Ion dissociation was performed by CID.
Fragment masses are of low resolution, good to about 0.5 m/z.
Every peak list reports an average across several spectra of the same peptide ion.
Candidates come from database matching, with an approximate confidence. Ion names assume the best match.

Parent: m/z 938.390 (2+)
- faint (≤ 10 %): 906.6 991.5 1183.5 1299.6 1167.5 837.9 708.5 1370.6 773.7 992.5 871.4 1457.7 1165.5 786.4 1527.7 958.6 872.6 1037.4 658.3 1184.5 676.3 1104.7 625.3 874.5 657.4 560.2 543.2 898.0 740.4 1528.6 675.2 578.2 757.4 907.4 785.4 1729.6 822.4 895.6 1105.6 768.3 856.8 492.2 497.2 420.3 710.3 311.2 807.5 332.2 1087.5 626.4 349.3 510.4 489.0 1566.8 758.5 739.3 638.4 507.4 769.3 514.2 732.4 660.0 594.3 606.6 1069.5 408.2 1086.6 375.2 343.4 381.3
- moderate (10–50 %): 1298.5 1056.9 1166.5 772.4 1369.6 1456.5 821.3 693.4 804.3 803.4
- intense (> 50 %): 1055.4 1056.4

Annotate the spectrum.
381.3 = y3; 625.3 = y5; 772.4 = y6; 871.4 = y7; 1055.4 = y9; 1183.5 = y10; 1298.5 = y11; 1369.6 = y12; 1456.5 = y13; 1527.7 = y14; 837.9 = y15^2+; 578.2 = b6; 693.4 = b7; 821.3 = b8; 1729.6 = b16; 492.2 = y4-H2O; 1037.4 = y9-H2O; 1165.5 = y10-H2O; 1166.5 = y10-NH3; 332.2 = b3-NH3; 560.2 = b6-H2O; 675.2 = b7-H2O; 803.4 = b8-H2O; 804.3 = b8-NH3; 1087.5 = b11-NH3; 822.4 = b8 13C; 1056.4 = y9 13C; 1167.5 = y10-NH3 13C; 1184.5 = y10 13C; 1299.6 = y11 13C; 1370.6 = y12 13C; 1457.7 = y13 13C; 1528.6 = y14 13C

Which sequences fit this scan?
SNM[Oxidation]ASADQPSVM[Oxidation]DEAYK 99%

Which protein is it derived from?
ECA polysaccharide chain length modulation protein (wzzE, P0AG00), residues 86 to 102.

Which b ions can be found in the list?
b6, b7, b8 and b16.

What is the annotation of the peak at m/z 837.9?
The ion observed at m/z 837.9 is y15^2+. It represents the last 15 residues (MASADQPSVMDEAYK), charge 2+.